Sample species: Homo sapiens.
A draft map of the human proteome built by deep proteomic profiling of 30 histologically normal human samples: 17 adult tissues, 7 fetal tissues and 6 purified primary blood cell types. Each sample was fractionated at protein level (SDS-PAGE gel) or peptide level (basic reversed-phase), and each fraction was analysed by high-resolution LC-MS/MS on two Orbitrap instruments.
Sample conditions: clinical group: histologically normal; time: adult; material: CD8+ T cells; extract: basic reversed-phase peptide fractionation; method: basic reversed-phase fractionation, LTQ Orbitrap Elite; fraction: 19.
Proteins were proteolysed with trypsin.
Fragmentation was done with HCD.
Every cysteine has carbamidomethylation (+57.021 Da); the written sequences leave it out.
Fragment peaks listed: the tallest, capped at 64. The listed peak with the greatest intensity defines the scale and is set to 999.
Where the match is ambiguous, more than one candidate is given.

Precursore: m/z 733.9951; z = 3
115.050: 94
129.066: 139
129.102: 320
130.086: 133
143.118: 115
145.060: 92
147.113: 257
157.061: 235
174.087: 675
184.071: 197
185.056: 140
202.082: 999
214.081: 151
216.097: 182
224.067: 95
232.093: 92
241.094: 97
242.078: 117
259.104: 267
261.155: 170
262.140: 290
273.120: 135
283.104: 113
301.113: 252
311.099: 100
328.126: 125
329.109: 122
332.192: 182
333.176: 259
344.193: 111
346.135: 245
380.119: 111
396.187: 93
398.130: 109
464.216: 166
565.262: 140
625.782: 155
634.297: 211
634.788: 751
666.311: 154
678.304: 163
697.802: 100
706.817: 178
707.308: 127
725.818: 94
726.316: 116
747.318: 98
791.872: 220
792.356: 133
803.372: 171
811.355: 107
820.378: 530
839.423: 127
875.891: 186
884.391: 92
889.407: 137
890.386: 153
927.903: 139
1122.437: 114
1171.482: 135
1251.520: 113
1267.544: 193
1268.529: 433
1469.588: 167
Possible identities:
* NSGSSQGLGGSPGSHSHTTMAN[Deamidated]K (0.99)
Mods: deamidation on N22 | Elemental formula: C86H138N30O36S | Theoretical neutral mass: 2198.9611 Da | Precursor neutral mass: 2198.963 Da | Residues the ladder does not order: N1-S2, S5-Q6, L8-G9, P12-S16
Fragment matches:
202.082	b2
634.788	y12^2
174.087	a2
820.378	y17^2
129.102	y1-H2O
262.140	y2
259.104	b3
333.176	y3
147.113	y1
346.135	b4
791.872	y16^2
184.071	b2-H2O
875.891	y18-NH3^2
216.097	internal SQ
706.817	y14^2
803.372	y7
464.216	y4
678.304	y13^2
625.782	y12-H2O^2
666.311	y6
214.081	internal SGS-H2O
185.056	b2-NH3
565.262	y5
273.120	internal SQG
130.086	y1-NH3
328.126	b4-H2O
329.109	b4-NH3
242.078	b3-NH3
726.316	y15-H2O^2
697.802	y14-H2O^2
241.094	b3-H2O
115.050	internal GG
232.093	internal SGS
145.060	internal SG